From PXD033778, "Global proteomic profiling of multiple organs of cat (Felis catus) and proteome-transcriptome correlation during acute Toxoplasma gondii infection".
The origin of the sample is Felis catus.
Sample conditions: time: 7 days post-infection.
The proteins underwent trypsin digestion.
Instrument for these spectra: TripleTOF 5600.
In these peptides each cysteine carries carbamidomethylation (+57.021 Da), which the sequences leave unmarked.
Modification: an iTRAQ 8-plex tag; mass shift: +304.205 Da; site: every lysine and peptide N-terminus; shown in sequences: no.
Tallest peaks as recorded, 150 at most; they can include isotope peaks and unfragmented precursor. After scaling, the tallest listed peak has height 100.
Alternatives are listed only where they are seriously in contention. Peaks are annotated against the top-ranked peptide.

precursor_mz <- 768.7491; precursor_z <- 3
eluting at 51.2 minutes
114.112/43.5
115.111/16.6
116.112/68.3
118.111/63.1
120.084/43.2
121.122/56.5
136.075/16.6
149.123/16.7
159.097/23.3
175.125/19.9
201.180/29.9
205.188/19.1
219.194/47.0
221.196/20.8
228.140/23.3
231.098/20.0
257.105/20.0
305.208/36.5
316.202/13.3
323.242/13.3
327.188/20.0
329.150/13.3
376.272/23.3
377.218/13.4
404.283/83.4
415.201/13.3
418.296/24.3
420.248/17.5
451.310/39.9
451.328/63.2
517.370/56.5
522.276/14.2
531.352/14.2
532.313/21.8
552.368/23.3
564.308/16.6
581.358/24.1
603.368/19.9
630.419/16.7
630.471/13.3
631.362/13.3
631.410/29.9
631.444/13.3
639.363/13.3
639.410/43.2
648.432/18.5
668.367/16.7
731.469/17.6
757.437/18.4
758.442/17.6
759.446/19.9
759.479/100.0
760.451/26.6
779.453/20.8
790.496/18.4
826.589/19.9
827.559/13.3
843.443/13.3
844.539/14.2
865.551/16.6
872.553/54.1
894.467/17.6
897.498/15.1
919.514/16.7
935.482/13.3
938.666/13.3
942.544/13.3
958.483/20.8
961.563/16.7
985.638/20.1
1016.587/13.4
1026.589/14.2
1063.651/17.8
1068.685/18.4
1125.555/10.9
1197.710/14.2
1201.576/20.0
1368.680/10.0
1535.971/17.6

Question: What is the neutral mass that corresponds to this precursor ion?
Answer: Using (m/z − 1.00728) × 3, the mass is 2303.225 Da.

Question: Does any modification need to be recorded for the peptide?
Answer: Yes, the following: oxidation on M12.

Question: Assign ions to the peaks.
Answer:
y1	451.328
y2	552.368
y3	639.410
y5	843.443
y6	958.483
b1	404.283
b2	517.370
b3	631.410
b4	759.479
b5	872.553
b6	985.638
y5-CH4SO	779.453
b7-H2O	1068.685
b8-H2O	1197.710
a4	731.469
reporter	114.112
reporter	115.111
reporter	116.112
reporter	118.111
reporter	121.122

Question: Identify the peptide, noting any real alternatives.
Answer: VINQILTEMDGM[+15.9949]STK, 98%

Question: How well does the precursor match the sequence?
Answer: That is an error of -3.1 ppm, since the calculated m/z is 768.7515.

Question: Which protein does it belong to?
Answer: Transitional endoplasmic reticulum ATPase (VCP, A0ABI7XMA1), residues 593 to 607.

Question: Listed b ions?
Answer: b1, b2, b3, b4, b5 and b6.